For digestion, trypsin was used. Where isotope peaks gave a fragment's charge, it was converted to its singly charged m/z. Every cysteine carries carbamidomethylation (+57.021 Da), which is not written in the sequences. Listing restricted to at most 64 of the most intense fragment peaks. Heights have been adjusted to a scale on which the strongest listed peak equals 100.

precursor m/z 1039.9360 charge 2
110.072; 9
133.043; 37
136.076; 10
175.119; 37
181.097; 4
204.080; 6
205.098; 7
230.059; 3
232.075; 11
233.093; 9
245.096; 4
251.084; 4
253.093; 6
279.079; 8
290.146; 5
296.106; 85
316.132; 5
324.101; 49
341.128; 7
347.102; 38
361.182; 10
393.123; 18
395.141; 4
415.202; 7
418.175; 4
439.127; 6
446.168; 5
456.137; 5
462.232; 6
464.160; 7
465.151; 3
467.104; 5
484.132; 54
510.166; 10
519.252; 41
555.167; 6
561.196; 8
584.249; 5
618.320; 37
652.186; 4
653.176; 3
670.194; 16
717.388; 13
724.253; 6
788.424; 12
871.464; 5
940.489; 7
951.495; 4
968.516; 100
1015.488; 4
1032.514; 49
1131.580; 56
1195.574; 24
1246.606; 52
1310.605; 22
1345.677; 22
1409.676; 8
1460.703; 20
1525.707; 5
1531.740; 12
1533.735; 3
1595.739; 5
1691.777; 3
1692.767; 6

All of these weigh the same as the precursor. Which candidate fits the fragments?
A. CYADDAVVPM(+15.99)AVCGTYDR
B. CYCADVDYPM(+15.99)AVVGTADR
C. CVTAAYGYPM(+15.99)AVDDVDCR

It is B, CYCADVDYPM(+15.99)AVVGTADR.

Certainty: confident, 99%
Fragment annotation: 133.043 a1, 136.076 Y immonium, 175.119 y1, 204.080 int(CA-CO), 232.075 int(CA), 245.096 int(PM(+15.99)), 290.146 y2, 296.106 a2, 316.132 int(PM(+15.99)A), 324.101 b2, 347.102 int(CAD), 361.182 y3, 395.141 int(YCA), 415.202 int(PM(+15.99)AV), 446.168 int(CADV), 456.137 a3, 462.232 y4, 484.132 b3, 510.166 int(YCAD), 519.252 y5, 555.167 b4, 618.320 y6, 652.186 b5-H2O, 670.194 b5, 717.388 y7, 788.424 y8, 871.464 y9-CH4SO, 968.516 y10-CH4SO, 1015.488 y10-NH3, 1032.514 y10, 1131.580 y11-CH4SO, 1195.574 y11, 1246.606 y12-CH4SO, 1310.605 y12, 1345.677 y13-CH4SO, 1409.676 y13, 1460.703 y14-CH4SO, 1531.740 y15-CH4SO, 1595.739 y15, 1691.777 y16-CH4SO, 1692.767 y16-CH4SO 13C